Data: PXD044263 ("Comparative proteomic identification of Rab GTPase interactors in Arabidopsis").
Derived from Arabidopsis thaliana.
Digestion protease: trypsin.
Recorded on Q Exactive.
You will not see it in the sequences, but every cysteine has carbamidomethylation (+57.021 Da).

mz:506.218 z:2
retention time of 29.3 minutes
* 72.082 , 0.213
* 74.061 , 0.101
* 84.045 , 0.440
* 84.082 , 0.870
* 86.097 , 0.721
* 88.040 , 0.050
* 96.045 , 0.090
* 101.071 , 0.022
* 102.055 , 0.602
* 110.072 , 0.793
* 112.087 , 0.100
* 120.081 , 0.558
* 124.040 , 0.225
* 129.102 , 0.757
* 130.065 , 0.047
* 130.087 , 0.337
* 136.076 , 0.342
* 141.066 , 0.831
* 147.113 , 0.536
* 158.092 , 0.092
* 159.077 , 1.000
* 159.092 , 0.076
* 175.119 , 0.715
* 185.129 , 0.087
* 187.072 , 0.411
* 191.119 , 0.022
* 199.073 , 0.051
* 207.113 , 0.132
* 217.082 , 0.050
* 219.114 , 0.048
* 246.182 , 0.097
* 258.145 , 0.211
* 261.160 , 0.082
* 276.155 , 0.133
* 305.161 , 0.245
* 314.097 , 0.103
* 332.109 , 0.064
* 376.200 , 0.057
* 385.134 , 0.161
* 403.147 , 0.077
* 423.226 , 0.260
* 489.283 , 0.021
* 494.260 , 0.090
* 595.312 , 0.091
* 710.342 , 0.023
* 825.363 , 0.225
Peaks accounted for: a2 at 159.077; imm K-NH3 at 84.082; y1-H2O at 129.102; imm E at 102.055; imm F at 120.081; y1 at 147.113; imm E-H2O at 84.045; b2 at 187.072; y1-NH3 at 130.087; y3 at 423.226; y7 at 825.363; y2-H2O at 258.145; y2 at 276.155; internal-DDT-H2O at 314.097; imm T at 74.061; y5 at 595.312; y4 at 494.260; internal-DDTA at 403.147; internal-DDT at 332.109; imm D at 88.040; y6 at 710.342
Possible identities: {"GEDDTAFEK": "very high, 99%"}
Modified residues: none; Molecular formula: C42H62N10O19; Intensity explained: 57%; Neutral mass: 1010.421 Da; Stretches of unproven order: G1-E2